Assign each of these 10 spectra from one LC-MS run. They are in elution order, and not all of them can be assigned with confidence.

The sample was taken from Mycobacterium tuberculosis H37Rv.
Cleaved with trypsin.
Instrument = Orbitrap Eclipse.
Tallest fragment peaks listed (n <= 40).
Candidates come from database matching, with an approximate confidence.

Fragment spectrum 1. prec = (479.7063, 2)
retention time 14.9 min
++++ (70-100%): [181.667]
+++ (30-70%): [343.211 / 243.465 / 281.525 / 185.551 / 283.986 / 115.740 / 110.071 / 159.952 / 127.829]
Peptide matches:
1. HESM(+15.99)DPAR	0.60
Measured neutral mass: 957.398 Da
Peaks accounted for:
y3 343.211
immonium H 110.071

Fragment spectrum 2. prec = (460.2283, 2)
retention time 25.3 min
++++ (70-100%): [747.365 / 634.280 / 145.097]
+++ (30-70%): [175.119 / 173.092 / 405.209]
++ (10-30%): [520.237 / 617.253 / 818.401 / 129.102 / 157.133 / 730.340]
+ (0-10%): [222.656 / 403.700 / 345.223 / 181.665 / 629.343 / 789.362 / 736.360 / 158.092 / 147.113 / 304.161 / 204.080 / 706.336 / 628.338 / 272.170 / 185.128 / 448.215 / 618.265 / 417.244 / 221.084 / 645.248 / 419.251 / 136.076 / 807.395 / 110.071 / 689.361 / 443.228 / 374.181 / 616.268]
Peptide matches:
1. TALNDTER	0.99
Modified residues: none; Molecular formula: C36H62N12O16; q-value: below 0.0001; Measured neutral mass: 918.442 Da
Peaks accounted for:
y1 175.119
y2 304.161
y3 405.209
y4 520.237
y5 634.280
y6 747.365
y6++ 374.181
y7 818.401
b2 173.092
y1-NH3 158.092
y5-H2O 616.268
y5-NH3 617.253
y6-NH3 730.340
a2 145.097
internal AL-CO 157.133
internal AL 185.128

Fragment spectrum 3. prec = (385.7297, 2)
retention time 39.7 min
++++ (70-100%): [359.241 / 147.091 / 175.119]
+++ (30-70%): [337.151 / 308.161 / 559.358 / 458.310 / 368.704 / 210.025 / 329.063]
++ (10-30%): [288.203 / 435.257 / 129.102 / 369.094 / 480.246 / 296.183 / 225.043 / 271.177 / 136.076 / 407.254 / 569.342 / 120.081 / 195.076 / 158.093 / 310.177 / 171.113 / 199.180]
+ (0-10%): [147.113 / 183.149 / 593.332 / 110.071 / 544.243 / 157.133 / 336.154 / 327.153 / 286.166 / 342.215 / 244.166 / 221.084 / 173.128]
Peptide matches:
1. NPTVALR	0.99
Modified residues: none; Molecular formula: C33H59N11O10; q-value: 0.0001; Measured neutral mass: 769.445 Da
Peaks accounted for:
y1 175.119
y2 288.203
y3 359.241
y4 458.310
y5 559.358
y1-NH3 158.093
y2-NH3 271.177
y3-NH3 342.215
b2-NH3 195.076

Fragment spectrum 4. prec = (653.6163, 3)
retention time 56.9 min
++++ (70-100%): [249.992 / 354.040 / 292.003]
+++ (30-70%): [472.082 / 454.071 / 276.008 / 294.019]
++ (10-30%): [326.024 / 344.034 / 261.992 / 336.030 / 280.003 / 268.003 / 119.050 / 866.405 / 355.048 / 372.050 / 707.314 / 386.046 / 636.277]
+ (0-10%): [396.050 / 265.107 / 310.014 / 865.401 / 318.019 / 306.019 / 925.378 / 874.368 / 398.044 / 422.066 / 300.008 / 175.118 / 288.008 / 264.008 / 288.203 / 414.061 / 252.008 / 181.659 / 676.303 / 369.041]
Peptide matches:
1. RFAADDESAASMATEAC(+57.02)R	0.90
Modified residues: carbamidomethylation on C17; Molecular formula: C77H123N25O31S2; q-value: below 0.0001; Measured neutral mass: 1957.827 Da
Peaks accounted for:
y1 175.118
y5 636.277
y6 707.314
y8 925.378
b6 676.303
b8-H2O 874.368

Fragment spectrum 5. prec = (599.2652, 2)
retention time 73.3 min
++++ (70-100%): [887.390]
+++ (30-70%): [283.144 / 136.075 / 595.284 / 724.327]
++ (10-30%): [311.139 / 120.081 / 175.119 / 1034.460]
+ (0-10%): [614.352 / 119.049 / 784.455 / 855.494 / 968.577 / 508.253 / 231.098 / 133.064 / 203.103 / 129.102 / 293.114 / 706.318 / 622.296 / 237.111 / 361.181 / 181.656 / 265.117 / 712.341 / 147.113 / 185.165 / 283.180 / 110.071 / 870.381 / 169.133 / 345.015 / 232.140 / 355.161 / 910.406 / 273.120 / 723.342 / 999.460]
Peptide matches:
1. YFYESFADR	0.99
Modified residues: none; Molecular formula: C57H72N12O17; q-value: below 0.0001; Measured neutral mass: 1196.516 Da
Peaks accounted for:
y1 175.119
y3 361.181
y4 508.253
y5 595.284
y6 724.327
y7 887.390
y8 1034.460
b2 311.139
y2-NH3 273.120
y6-H2O 706.318
a2 283.144
internal YE-CO 265.117
internal YE 293.114
immonium F 120.081
immonium Y 136.075
Another precursor seems to contribute: TELAGLPQEIK, charge 2, m/z 599.84; its peaks: y1 147.113, b2 231.098, y5 614.352, y7 784.455, y8 855.494, y9 968.577

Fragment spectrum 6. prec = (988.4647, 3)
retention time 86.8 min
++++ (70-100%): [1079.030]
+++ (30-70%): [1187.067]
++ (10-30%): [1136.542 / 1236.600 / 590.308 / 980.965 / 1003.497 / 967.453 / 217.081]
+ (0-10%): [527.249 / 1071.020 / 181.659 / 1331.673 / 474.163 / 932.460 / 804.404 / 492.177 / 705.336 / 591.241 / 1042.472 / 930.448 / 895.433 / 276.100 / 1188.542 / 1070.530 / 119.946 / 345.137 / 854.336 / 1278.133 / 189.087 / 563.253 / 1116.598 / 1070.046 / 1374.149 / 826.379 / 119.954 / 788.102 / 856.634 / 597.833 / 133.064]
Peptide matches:
1. SEAGM(+15.99)VTDPVTC(+57.02)RPDNTLAQVDALC(+57.02)AR	0.99
Modified residues: oxidation on M5, carbamidomethylation on C12 and carbamidomethylation on C25; Molecular formula: C119H199N37O45S3; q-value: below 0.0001; Measured neutral mass: 2962.372 Da
Peaks accounted for:
y5 590.308
y6 705.336
y7 804.404
y8 932.460
y9 1003.497
y12 1331.673
y16++ 930.448
y17++ 980.965
y19++ 1079.030
y20++ 1136.542
y21++ 1187.067
y22++ 1236.600
y25++ 1374.149
b2 217.081
b4 345.137
b5 492.177
b6 591.241
b5-H2O 474.163
b6-CH4SO 527.249
a2 189.087
a6 563.253
internal AGM(+15.99) 276.100

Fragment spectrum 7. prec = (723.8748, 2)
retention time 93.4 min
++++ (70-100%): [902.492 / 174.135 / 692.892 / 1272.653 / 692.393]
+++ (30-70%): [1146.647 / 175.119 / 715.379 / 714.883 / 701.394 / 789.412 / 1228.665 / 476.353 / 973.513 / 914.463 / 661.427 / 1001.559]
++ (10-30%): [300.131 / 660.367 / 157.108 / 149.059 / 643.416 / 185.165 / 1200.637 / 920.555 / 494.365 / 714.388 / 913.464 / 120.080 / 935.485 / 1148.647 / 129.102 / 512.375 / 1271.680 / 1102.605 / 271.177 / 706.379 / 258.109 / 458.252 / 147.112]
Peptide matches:
1. AADSTVLEAVDSIR	0.99
Modified residues: none; Molecular formula: C60H103N17O24; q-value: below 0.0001; Measured neutral mass: 1445.735 Da
Peaks accounted for:
y1 175.119
y6 660.367
y7 789.412
y8 902.492
y9 1001.559
y10 1102.605
b3 258.109
y1-H2O 157.108
y2-NH3 271.177

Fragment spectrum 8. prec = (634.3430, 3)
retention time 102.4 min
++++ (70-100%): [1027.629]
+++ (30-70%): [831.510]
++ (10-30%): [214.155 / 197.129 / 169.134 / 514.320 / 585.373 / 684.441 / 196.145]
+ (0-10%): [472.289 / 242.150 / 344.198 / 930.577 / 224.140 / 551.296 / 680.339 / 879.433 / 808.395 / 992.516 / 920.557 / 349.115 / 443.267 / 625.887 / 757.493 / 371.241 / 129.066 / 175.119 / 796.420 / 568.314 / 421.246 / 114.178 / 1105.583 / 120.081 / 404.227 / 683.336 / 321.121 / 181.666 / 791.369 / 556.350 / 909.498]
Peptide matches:
1. AASPVEQIIIAQEFTAGR	0.90
Modified residues: none; Molecular formula: C84H137N23O27; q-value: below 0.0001; Measured neutral mass: 1900.007 Da
Peaks accounted for:
y1 175.119
y4 404.227
y5 551.296
y6 680.339
y7 808.395
y8 879.433
y9 992.516
b7 683.336
b8 796.420
b9 909.498
y7-NH3 791.369
immonium F 120.081
Another precursor seems to contribute: QIPVFVLTPVR, charge 2, m/z 634.89; its peaks: b2 242.150, y3 371.241, y4 472.289, y5 585.373, y6 684.441, y7 831.510, y8 930.577, y9 1027.629

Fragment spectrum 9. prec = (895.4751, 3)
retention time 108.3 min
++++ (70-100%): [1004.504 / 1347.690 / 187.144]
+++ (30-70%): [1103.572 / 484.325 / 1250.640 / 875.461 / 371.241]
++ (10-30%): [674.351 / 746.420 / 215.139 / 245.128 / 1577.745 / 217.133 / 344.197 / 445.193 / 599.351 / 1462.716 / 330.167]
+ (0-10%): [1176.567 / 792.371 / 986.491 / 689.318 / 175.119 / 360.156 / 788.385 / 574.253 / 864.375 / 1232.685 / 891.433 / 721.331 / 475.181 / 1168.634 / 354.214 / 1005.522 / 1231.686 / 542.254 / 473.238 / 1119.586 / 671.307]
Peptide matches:
1. LGTALGANGATLAGLAGVGDLVATC(+57.02)TSPR	0.90
Modified residues: carbamidomethylation on C25; Molecular formula: C113H194N34O39S; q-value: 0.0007; Measured neutral mass: 2683.403 Da
Peaks accounted for:
y1 175.119
y6 721.331
y7 792.371
y8 891.433
y9 1004.504
y11 1176.567
b14 1168.634
Another precursor seems to contribute: TLDDPFVEEFDLPVR, charge 2, m/z 896.45; its peaks: b2 215.139, b3 330.167, y3 371.241, b4 445.193, y4 484.325, y5 599.351, b6 689.318, y6 746.420, b7 788.385, y7 875.461, y9 1103.572, y10 1250.640, y11 1347.690, y12 1462.716, y13 1577.745

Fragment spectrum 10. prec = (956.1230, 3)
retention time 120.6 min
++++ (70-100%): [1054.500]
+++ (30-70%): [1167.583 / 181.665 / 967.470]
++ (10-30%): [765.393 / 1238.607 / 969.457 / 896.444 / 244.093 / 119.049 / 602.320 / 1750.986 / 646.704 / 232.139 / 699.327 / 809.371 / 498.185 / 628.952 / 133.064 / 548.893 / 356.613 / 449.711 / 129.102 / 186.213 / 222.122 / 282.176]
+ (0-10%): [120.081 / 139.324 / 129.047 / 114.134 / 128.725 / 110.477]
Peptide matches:
1. QDAAEQALAALNESDTAISAMYEQLGR	0.90
Modified residues: none; Molecular formula: C119H192N34O46S; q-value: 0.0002; Measured neutral mass: 2865.347 Da
Peaks accounted for:
y2 232.139
y5 602.320
y6 765.393
y7 896.444
y8 967.470
y9 1054.500
y10 1167.583
y11 1238.607
b2 244.093
b10 969.457
b5-NH3 498.185
b8-H2O 809.371